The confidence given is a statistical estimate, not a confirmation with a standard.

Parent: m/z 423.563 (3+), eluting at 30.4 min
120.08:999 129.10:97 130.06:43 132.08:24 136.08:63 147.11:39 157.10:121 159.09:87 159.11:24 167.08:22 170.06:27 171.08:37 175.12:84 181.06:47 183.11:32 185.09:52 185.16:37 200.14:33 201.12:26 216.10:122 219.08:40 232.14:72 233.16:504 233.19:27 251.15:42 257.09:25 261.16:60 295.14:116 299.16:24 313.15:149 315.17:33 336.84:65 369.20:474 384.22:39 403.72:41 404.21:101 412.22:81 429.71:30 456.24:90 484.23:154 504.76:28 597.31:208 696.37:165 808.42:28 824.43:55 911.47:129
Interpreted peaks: 175.12 y1 +R | 232.14 y2 +G | 369.20 y3 +H | 484.23 y4 +D | 597.31 y5 +I | 299.16 y5 2+ | 696.37 y6 +V | 824.43 y7 +Q | 911.47 y8 +S | 456.24 y8 2+ | 504.76 y9 2+ +P | 336.84 y9 3+ | 261.16 b2 +FL | 403.72 y7-H2O 2+ | 404.21 y7-NH3 2+ | 233.16 a2 | 157.10 internal PS-CO | 167.08 internal PS-H2O | 185.09 internal PS | 216.10 internal SQ | 295.14 internal PSQ-H2O | 313.15 internal PSQ | 315.17 internal SQV | 412.22 internal PSQV | 120.08 imm F
Assignment: FLPSQVIDHGR, very strong
Mods: none; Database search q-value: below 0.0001; Source protein: Choline dehydrogenase, mitochondrial (Chdh, Q8BJ64); Protein positions: 404-414; Protein's organism: Mus musculus; Neutral mass: 1267.667 Da; Cleavage: one end was not made by the enzyme; Residues whose order the peaks leave open: F1-L2

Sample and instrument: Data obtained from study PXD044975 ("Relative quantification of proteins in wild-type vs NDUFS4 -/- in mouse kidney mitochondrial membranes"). This sample is of Mus musculus origin. Experimental condition: material: kidney mitochondrial membranes; genotype: wild type; health: healthy; time: age 4-5 weeks. Enzyme used for proteolysis: trypsin. Data were collected with HCD fragmentation on Q Exactive HF.